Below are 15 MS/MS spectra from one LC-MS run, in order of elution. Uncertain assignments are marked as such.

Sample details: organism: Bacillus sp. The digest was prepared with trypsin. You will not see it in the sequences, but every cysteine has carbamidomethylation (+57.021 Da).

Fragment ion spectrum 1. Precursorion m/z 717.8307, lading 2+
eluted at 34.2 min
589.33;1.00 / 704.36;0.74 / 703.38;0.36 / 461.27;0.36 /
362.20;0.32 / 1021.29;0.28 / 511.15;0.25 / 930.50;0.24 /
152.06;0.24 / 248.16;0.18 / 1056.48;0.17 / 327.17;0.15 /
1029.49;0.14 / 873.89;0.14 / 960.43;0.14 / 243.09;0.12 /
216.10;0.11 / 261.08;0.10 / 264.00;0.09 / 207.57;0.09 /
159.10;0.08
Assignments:
362.20	b3
589.33	b5
704.36	b6
Top hit: FTIINDTDFDHP
Estimated probability: 0.80

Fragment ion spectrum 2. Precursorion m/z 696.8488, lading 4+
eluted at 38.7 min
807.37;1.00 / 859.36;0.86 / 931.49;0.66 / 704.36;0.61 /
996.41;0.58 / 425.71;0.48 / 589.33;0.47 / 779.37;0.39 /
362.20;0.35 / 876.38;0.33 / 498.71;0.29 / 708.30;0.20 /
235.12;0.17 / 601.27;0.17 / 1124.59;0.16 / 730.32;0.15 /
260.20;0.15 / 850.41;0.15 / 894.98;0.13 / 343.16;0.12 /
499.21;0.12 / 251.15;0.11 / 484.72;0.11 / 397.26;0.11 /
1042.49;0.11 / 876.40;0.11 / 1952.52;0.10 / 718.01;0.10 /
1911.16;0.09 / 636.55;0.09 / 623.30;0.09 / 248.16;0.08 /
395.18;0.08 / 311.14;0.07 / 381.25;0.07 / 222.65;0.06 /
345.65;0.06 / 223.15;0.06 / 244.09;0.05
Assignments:
260.20	y2
397.26	y3
1124.59	y9
894.98	y15(2+)
601.27	b5
730.32	b6
859.36	b7
996.41	b8
498.71	b8(2+)
718.01	b18(3+)
381.25	internal PLGI
Top hit: NNRTDEEHPLGIFHPHQEVHHIK
Estimated probability: 0.90
PTMs: none | Chemical formula: C122H182N40O36 | Calculated monoisotopic mass: 2783.3640 Da | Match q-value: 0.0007

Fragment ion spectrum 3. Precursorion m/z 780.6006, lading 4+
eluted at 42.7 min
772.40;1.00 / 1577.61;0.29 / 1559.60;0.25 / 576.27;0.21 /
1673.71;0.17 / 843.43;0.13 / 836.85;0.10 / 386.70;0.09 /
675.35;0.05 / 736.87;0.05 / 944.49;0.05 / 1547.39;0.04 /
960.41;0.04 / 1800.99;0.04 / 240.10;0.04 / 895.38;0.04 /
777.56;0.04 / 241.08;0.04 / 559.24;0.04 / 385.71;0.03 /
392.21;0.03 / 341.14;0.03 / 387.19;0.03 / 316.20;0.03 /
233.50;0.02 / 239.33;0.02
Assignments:
576.27	y5
675.35	y6
772.40	y7
386.70	y7(2+)
843.43	y8
944.49	y9
1577.61	b13
895.38	b15(2+)
559.24	y5-17
1559.60	b13-18
836.85	b14-18(2+)
Top hit: DENEIEHHNEENSLVEQETAPVGQESR
Estimated probability: 0.90
PTMs: none | Chemical formula: C126H195N39O54 | Calculated monoisotopic mass: 3118.3712 Da | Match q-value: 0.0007

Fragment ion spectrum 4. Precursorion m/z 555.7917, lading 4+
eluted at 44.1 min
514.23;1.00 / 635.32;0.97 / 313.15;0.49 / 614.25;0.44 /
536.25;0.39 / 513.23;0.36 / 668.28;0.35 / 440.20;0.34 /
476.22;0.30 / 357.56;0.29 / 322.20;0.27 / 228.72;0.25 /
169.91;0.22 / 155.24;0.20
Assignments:
536.25	y5
635.32	y6
514.23	b4
313.15	internal PSQ
Top hit: RDQNIEYKPSQIIVCTGAK
Estimated probability: 0.60

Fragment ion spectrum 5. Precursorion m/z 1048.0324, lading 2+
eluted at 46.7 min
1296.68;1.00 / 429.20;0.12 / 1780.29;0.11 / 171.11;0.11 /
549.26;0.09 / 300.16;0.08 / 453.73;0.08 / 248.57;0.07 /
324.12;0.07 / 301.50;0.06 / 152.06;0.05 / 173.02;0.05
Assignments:
1296.68	y11
171.11	b2
300.16	b3
429.20	b4
Top hit: AVEEAGIEPVDRPEIDVEK
Estimated probability: 0.60

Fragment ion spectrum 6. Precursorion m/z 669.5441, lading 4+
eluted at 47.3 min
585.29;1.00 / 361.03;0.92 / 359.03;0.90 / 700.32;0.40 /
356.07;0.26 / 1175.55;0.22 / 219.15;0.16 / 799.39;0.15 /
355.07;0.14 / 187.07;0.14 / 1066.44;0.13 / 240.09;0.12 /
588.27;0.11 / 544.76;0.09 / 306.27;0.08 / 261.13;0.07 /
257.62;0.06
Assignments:
585.29	y4
700.32	y5
799.39	y6
544.76	y9(2+)
1175.55	y10
588.27	y10(2+)
1066.44	b9-18
219.15	a2
187.07	internal GE
Top hit: VFSHYDSM(ox)TVGEMSSTTVDHCIR
Estimated probability: 0.55
Could also be: VFSHYDSMTVGEM(ox)SSTTVDHCIR (confidence 0.05)
Too few site-determining ions to place the modification firmly.

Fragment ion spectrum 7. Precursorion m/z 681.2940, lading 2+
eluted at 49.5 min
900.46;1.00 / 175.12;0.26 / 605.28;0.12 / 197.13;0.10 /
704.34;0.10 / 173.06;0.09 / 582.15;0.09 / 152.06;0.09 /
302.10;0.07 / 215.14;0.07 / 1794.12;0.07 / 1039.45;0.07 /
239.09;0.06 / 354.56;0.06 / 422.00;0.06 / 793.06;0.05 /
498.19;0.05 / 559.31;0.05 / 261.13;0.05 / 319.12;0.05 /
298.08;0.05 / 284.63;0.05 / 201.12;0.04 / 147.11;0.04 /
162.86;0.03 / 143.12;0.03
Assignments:
175.12	y1
605.28	y4
704.34	y5
900.46	y7
173.06	b2
302.10	b3
197.13	internal PV
Top hit: DGECPVVEWDR
Estimated probability: 0.99
PTMs: only the fixed ones | Chemical formula: C57H84N16O21S | Calculated monoisotopic mass: 1360.5718 Da | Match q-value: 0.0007

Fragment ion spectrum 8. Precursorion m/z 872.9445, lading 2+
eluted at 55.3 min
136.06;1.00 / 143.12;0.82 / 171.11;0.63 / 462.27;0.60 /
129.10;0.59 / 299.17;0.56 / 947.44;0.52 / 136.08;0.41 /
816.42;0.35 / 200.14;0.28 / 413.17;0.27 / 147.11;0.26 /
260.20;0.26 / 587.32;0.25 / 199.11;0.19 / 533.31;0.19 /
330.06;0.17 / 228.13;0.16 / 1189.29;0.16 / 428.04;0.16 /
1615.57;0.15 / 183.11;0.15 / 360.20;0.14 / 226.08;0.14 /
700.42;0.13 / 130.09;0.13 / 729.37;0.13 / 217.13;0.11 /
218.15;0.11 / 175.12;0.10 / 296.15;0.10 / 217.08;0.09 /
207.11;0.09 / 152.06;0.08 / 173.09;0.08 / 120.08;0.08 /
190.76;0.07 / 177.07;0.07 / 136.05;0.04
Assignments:
147.11	y1
260.20	y2
729.37	y7
816.42	y8
947.44	y9
171.11	b2
299.17	b3
129.10	y1-18
130.09	y1-17
143.12	a2
413.17	internal PEAD
Top hit: GIQVGTEIMSGPEADIK
Estimated probability: 0.90
PTMs: none | Chemical formula: C74H125N19O27S | Calculated monoisotopic mass: 1743.8713 Da | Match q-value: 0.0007

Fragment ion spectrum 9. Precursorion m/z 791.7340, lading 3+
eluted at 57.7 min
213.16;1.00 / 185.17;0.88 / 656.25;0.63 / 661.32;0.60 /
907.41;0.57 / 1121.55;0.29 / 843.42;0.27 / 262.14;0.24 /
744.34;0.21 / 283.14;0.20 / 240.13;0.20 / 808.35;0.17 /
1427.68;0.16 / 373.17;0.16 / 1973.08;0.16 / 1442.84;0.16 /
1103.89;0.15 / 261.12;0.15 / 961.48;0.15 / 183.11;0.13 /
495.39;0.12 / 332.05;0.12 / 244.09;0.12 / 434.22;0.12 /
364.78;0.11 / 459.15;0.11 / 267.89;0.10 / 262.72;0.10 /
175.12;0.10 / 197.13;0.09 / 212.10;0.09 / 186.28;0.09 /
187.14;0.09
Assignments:
262.14	y2
661.32	y6
808.35	y7
907.41	y8
1121.55	y10
213.16	b2
373.17	y3-18
843.42	y8-64
185.17	a2
240.13	internal APA
244.09	internal NE
283.14	internal PAN
656.25	internal PANEED
Top hit: VIISAPANEEDITIVM(ox)GVNEDK
Estimated probability: 0.90
PTMs: oxidation on M16 | Chemical formula: C101H169N25O38S | Calculated monoisotopic mass: 2372.1781 Da | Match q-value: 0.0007

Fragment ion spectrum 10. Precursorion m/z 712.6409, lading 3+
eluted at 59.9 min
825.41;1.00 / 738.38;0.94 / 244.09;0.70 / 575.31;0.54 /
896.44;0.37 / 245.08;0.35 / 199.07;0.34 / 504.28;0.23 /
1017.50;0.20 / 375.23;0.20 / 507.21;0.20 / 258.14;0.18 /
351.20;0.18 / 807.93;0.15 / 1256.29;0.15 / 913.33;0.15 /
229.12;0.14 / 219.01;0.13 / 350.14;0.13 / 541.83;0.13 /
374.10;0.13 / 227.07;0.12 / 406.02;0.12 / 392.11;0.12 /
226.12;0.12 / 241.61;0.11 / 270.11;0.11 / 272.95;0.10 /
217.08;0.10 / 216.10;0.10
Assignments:
375.23	y3
504.28	y4
575.31	y5
738.38	y6
825.41	y7
896.44	y8
244.09	b2
227.07	b2-17
216.10	a2
199.07	internal ES-18
217.08	internal ES
229.12	internal EV
245.08	internal DE
374.10	internal DEM(ox)-18
392.11	internal DEM(ox)
Top hit: DQYDEVVDEM(ox)ASYAESLR
Estimated probability: 0.90
PTMs: oxidation on M10 | Chemical formula: C89H134N22O37S | Calculated monoisotopic mass: 2134.9001 Da | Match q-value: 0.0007

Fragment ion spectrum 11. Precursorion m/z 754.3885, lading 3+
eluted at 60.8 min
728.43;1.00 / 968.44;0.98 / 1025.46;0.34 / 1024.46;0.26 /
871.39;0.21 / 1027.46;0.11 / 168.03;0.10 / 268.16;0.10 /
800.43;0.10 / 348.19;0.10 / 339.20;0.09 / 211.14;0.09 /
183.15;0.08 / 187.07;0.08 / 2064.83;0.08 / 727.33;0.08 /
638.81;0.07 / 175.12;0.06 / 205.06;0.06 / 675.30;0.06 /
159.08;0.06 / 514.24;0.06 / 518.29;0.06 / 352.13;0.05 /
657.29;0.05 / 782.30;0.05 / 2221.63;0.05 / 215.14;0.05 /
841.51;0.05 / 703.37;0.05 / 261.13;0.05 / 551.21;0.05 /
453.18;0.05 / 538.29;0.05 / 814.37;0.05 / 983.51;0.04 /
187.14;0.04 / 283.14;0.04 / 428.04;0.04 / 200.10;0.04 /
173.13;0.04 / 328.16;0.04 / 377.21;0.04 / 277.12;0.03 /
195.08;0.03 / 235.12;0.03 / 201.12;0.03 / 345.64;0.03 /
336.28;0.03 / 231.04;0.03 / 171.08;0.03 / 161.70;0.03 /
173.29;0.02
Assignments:
348.19	y3
518.29	y5
728.43	y7
841.51	y8
205.06	b2
352.13	b3
782.30	b7
268.16	internal PLG
328.16	internal QAQ
339.20	internal PIQ
538.29	internal PIQAQ
Top hit: M(ox)GFEEATPIQAQTIPLGLSNK
Estimated probability: 0.90
PTMs: oxidation on M1 | Chemical formula: C99H161N25O33S | Calculated monoisotopic mass: 2260.1409 Da | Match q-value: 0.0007

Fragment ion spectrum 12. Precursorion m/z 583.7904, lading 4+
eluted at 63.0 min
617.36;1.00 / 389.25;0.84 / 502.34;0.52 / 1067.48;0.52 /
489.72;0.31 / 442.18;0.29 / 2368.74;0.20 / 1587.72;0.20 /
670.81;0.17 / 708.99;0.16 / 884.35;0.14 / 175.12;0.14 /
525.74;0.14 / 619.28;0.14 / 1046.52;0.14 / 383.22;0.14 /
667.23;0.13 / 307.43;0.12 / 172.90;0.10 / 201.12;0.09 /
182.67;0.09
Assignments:
175.12	y1
389.25	y3
502.34	y4
617.36	y5
442.18	b7(2+)
1067.48	b9
489.72	b8-18(2+)
Top hit: CAHFEHTIAITETGFDILTR
Estimated probability: 0.90
PTMs: only the fixed ones | Chemical formula: C103H158N28O32S | Calculated monoisotopic mass: 2331.1318 Da | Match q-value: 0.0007

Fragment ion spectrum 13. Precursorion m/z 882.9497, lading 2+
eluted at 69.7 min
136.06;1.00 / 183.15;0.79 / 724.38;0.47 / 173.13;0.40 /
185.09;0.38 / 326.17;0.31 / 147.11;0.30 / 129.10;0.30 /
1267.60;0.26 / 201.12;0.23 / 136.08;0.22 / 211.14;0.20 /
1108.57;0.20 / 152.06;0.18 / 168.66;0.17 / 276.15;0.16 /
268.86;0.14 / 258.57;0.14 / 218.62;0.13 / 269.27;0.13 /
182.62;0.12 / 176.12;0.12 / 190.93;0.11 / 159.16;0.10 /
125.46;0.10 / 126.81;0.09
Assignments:
147.11	y1
276.15	y2
724.38	y6
1267.60	y11
201.12	b2
129.10	y1-18
173.13	a2
326.17	internal PLD
Top hit: SLSPLDEDAIFTSLEK
Estimated probability: 0.90
PTMs: none | Chemical formula: C78H125N17O29 | Calculated monoisotopic mass: 1763.8829 Da | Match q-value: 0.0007

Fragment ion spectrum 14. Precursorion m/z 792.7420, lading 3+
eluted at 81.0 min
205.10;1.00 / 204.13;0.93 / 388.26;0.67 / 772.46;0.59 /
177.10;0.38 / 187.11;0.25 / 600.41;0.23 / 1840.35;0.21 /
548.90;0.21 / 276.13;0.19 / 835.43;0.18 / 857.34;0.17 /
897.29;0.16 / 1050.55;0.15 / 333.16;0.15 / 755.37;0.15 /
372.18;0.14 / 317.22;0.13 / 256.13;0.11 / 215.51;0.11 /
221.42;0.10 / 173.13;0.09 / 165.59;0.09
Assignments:
204.13	y2
317.22	y3
388.26	y4
600.41	y6
772.46	y8
205.10	b2
276.13	b3
187.11	y2-17
177.10	a2
333.16	internal QGF
Top hit: GFASSVQGFVSSFTTTGDIVAIGK
Estimated probability: 0.90
PTMs: none | Chemical formula: C107H166N26O35 | Calculated monoisotopic mass: 2375.2009 Da | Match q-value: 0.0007

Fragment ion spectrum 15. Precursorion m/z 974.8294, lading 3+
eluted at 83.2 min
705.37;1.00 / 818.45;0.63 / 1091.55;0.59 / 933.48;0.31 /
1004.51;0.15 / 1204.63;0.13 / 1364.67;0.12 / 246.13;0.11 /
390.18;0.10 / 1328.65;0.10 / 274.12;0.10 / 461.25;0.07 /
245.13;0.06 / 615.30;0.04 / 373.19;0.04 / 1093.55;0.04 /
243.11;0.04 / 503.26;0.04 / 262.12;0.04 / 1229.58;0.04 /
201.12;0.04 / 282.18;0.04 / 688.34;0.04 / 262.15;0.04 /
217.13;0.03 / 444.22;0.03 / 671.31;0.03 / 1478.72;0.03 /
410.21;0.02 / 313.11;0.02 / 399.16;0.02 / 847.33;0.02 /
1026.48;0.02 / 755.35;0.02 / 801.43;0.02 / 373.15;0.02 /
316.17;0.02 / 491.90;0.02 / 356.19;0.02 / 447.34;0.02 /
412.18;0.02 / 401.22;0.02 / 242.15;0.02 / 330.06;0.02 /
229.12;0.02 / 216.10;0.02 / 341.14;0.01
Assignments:
262.15	y2
461.25	y4
705.37	y6
818.45	y7
933.48	y8
1004.51	y9
1091.55	y10
1204.63	y11
1364.67	y12
262.12	b2
390.18	b3
503.26	b4
245.13	y2-17
444.22	y4-17
688.34	y6-17
801.43	y7-17
401.22	y7-17(2+)
373.15	b3-17
1229.58	b11-18
1328.65	b12-18
201.12	internal TV
216.10	internal NT
229.12	internal ID
242.15	internal QL
243.11	internal NQ
246.13	internal LC-28
274.12	internal LC
316.17	internal PFA
356.19	internal NQL
373.19	internal VLC
Top hit: FNQLATEIDNTVVLCISADLPFAQSR
Estimated probability: 0.90
PTMs: only the fixed ones | Chemical formula: C128H204N34O42S | Calculated monoisotopic mass: 2921.4593 Da | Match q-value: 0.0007